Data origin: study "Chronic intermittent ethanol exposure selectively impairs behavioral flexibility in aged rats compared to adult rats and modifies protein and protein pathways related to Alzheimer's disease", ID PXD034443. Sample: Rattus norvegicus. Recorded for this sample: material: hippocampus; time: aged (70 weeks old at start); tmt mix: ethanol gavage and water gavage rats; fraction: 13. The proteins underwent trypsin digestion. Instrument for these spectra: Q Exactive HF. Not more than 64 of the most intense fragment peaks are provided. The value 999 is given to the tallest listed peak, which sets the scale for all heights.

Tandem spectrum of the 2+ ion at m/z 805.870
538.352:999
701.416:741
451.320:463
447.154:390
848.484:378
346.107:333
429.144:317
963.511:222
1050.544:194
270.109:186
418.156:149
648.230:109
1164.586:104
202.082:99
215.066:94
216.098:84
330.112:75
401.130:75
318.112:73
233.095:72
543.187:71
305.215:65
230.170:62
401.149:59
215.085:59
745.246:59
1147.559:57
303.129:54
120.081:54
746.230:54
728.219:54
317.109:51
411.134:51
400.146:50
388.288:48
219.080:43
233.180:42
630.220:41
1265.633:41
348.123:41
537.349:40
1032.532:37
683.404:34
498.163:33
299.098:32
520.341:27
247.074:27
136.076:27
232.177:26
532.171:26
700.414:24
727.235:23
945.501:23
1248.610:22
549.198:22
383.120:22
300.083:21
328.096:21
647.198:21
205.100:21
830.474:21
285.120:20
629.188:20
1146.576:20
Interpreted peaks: [(451.320, "y1 +K[TMTpro]"), (538.352, "y2 +S"), (701.416, "y3 +Y"), (848.484, "y4 +F"), (963.511, "y5 +D"), (1050.544, "y6 +S"), (1164.586, "y7 +N"), (1265.633, "y8 +T"), (215.066, "b2 +[Acetyl]-GD"), (346.107, "b3 +M"), (447.154, "b4 +T"), (648.230, "b6 +NS"), (520.341, "y2-H2O"), (683.404, "y3-H2O"), (830.474, "y4-H2O"), (945.501, "y5-H2O"), (1032.532, "y6-H2O"), (1146.576, "y7-H2O"), (1147.559, "y7-NH3"), (1248.610, "y8-NH3"), (328.096, "b3-H2O"), (429.144, "b4-H2O"), (543.187, "b5-H2O"), (630.220, "b6-H2O"), (745.246, "b7-H2O"), (746.230, "b7-NH3"), (318.112, "a3"), (202.082, "internal NS"), (205.100, "internal MT-CO"), (215.085, "internal MT-H2O"), (216.098, "internal TN"), (219.080, "internal DM-CO"), (233.095, "internal MT"), (247.074, "internal DM"), (285.120, "internal TNS-H2O"), (299.098, "internal NSD-H2O"), (303.129, "internal TNS"), (317.109, "internal NSD"), (330.112, "internal DMT-H2O"), (348.123, "internal DMT"), (418.156, "internal TNSD"), (120.081, "imm. F"), (136.076, "imm. Y"), (305.215, "intact tag")]
First choice: [Acetyl]-GDMTNSDFYSK[TMTpro] [99%]
Mods: acetylation on the N-terminus and a TMTpro tag on K11; Formula: C63[13C]7H104N14[15N]2O25S; Matched intensity: 87%; Bond coverage: 9 of 10; From protein: Plasma membrane calcium-transporting ATPase 2 (Atp2b2, P11506); Species: Rattus norvegicus; Precursor neutral mass: 1609.725 Da; Stretches of unproven order: G1-D2